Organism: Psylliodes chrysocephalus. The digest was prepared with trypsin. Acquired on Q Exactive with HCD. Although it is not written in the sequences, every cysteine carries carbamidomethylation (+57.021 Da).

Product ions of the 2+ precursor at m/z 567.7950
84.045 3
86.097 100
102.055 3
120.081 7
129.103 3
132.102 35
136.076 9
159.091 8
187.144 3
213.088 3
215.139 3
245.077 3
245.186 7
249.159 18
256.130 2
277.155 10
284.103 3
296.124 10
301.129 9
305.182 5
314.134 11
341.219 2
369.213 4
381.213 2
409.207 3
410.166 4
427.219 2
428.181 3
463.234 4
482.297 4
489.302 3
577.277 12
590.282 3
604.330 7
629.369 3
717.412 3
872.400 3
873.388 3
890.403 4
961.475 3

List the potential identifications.
1. YIWNPDTII, probability 99%

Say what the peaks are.
132.10: y1, 245.19: y2, 277.16: b2, 463.23: b3, 577.28: b4, 890.40: b7, 872.40: b7-18, 249.16: a2, 187.14: int. TI-28, 213.09: int. PD, 215.14: int. TI, 296.12: int. PDT-18, 301.13: int. WN, 314.13: int. PDT, 427.22: int. PDTI, 428.18: int. NPDT, 86.10: Imm-L/I, 136.08: Imm-Y, 159.09: Imm-W

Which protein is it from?
NADP-dependent oxidoreductase domain-containing protein (PSYICH_LOCUS9637, A0A9P0CYL7), residues 311 to 319.

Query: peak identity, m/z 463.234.
Identity of m/z 463.234: b3 - the first 3 residues (YIW), charge 1+.

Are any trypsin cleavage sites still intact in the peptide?
No site was missed.